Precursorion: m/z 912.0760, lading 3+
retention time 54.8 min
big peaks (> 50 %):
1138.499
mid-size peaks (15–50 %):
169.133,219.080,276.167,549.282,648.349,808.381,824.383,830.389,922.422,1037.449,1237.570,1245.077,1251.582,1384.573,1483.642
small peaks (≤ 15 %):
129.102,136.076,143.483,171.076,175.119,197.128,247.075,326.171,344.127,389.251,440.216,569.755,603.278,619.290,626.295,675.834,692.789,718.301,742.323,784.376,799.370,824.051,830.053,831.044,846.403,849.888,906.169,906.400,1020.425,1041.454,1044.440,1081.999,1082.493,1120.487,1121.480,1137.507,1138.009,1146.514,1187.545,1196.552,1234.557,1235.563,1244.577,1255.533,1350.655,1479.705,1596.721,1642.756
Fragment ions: immonium Y (136.08); internal PV-CO (169.13); y1 (175.12); internal PV (197.13); a2 (219.08); b2 (247.08); y2 (276.17); internal PVE (326.17); b3 (344.13); y3 (389.25); internal PVEN (440.22); y4 (549.28); y9^2+ (569.76); internal PVENY (603.28); y10^2+ (626.30); y5 (648.35); y11^2+ (675.83); b11^2+ (692.79); internal PVENYD (718.30); b12^2+ (742.32); y6 (808.38); y20^3+ (830.05); y20^3+ isotope (830.39); prec-NH3^3+ (906.40); y7 (922.42); y8-NH3 (1020.43); y8 (1037.45); y17^2+ (1082.00); y17^2+ isotope (1082.49); y9-H2O (1120.49); y9-NH3 (1121.48); y18-H2O^2+ (1137.51); y18-NH3^2+ (1138.01); y9 (1138.50); y18^2+ (1146.51); y19-NH3^2+ (1187.55); y10-NH3 (1234.56); y20-H2O^2+ (1235.56); y20^2+ (1244.58); y20^2+ isotope (1245.08); y10 (1251.58); b10 (1255.53); y11 (1350.66); b11 (1384.57); y12 (1479.71); b12 (1483.64); b13 (1596.72); y13 (1642.76)
Proposed peptides:
1. DMPVENYDKYEVLTDNC(+57.02)VC(+57.02)ITR	confident
Formula: C115H180N30O41S3
Monoisotopic mass: 2733.2084 Da
Share of listed intensity explained: 85%
Bond coverage: 17 of 21
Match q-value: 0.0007
Protein: Chromosome condensation protein dpy-27 (dpy-27, P48996)
Protein positions: 175-196
Protein's organism: Caenorhabditis elegans
Observed mass: 2733.206 Da
Order not shown by the fragments: D1-M2, N6-K9

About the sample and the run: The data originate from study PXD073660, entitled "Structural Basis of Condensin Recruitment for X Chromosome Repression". The sample was taken from Caenorhabditis elegans. Protease: trypsin. The instrument used was Orbitrap Ascend.